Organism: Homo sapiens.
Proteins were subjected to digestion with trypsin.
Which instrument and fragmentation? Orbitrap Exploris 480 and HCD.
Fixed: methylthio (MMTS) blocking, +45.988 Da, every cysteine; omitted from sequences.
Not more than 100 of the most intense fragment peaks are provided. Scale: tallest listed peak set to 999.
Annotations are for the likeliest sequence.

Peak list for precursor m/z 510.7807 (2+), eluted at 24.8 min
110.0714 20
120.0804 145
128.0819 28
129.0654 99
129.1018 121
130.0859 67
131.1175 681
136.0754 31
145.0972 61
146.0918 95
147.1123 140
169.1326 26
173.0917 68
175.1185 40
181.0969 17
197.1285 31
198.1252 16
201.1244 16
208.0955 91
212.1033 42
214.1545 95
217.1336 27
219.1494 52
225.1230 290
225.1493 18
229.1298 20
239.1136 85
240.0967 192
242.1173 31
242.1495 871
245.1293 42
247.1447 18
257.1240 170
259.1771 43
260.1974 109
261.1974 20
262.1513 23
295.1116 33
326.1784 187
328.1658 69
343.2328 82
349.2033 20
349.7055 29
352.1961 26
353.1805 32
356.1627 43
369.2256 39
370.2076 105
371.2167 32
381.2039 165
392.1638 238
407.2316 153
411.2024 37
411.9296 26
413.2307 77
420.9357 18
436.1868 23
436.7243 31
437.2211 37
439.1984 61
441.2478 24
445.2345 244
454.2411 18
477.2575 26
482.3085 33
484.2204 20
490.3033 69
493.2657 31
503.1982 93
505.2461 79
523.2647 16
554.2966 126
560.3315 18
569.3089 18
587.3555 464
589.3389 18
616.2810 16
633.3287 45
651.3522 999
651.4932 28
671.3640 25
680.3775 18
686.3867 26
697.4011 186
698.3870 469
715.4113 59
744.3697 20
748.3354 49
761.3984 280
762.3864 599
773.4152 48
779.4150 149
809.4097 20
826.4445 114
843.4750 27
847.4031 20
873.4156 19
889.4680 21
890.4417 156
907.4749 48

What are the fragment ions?
mz,ion
147.11,y1
260.20,y2
407.23,y3
554.30,y4
651.35,y5
326.18,y5++
779.42,y6
907.47,y7
454.24,y7++
242.15,b2
370.21,b3
129.10,y1-H2O
130.09,y1-NH3
343.23,y3-CH4SO
490.30,y4-CH4SO
587.36,y5-CH4SO
715.41,y6-CH4SO
762.39,y6-NH3
843.48,y7-CH4SO
890.44,y7-NH3
225.12,b2-NH3
352.20,b3-H2O
353.18,b3-NH3
214.15,a2
217.13,int(PF-CO)
229.13,int(QQ-CO)
245.13,int(PF)
257.12,int(QQ)
295.11,int(FM[Oxidation])
392.16,int(PFM[Oxidation])
505.25,int(PFM[Oxidation]L)
120.08,immonium F

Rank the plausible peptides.
IQQPFM[Oxidation]LK
How sure: very strong
Lower-ranked matches: none close